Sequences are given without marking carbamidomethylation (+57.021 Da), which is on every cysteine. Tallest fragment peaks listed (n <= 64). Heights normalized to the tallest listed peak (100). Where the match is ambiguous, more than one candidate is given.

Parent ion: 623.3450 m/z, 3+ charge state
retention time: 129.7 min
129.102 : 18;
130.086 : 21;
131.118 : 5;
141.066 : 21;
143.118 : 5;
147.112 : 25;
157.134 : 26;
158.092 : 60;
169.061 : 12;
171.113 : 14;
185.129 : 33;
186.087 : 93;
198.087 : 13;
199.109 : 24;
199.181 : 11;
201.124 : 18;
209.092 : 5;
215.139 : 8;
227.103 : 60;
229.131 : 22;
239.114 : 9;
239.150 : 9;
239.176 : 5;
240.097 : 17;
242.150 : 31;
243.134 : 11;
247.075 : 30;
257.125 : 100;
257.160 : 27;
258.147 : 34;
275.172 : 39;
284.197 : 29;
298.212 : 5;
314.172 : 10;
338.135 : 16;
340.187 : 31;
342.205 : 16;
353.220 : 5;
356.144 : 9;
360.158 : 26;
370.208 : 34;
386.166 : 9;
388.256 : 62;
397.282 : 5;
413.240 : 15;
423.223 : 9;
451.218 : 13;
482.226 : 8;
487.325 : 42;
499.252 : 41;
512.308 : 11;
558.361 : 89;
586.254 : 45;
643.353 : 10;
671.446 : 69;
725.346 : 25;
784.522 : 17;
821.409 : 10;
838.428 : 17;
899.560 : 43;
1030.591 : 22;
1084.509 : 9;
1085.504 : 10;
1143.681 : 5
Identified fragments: 147.11 y(1) +K, 275.17 y(2) +Q, 388.26 y(3) +L, 487.33 y(4) +V, 558.36 y(5) +A, 671.45 y(6) +I, 784.52 y(7) +L, 899.56 y(8) +D, 1030.59 y(9) +M, 1143.68 y(10) +I, 186.09 b(2) +NA, 257.13 b(3) +A, 370.21 b(4) +I, 499.25 b(5) +E, 725.35 b(7) +PE, 838.43 b(8) +I, 129.10 y(1)-H2O, 130.09 y(1)-NH3, 257.16 y(2)-H2O, 258.15 y(2)-NH3, 169.06 b(2)-NH3, 239.11 b(3)-H2O, 240.10 b(3)-NH3, 482.23 b(5)-NH3, 821.41 b(8)-NH3, 158.09 a(2), 229.13 a(3), 143.12 int AV-CO, 157.13 int AI-CO, 171.11 int AV, 185.13 int AI, 199.11 int EP-CO, 209.09 int EP-H2O, 215.14 int IE-CO, 227.10 int EP, 242.15 int LQ, 243.13 int IE, 247.08 int MD, 284.20 int IAV, 298.21 int LIA, 314.17 int AIE, 338.14 int EPE-H2O, 340.19 int IEP, 342.21 int DLI, 356.14 int EPE, 360.16 int IMD, 397.28 int LIAV, 413.24 int DLIA, 586.25 int PEIMD
Best hit: NAAIEPEIMDLIAVLQK (0.99)
Mods: none
Chemical formula: C83H142N20O26S
Intensity explained: 90%
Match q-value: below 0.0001
Measured neutral mass: 1867.013 Da
Residues whose order the peaks leave open: N1-A2, P6-E7

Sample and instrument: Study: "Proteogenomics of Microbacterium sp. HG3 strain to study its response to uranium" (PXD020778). Organism: Microbacterium sp. Sample details: strain: HG3. The peptides come from proteins digested with trypsin. Run on Q Exactive HF.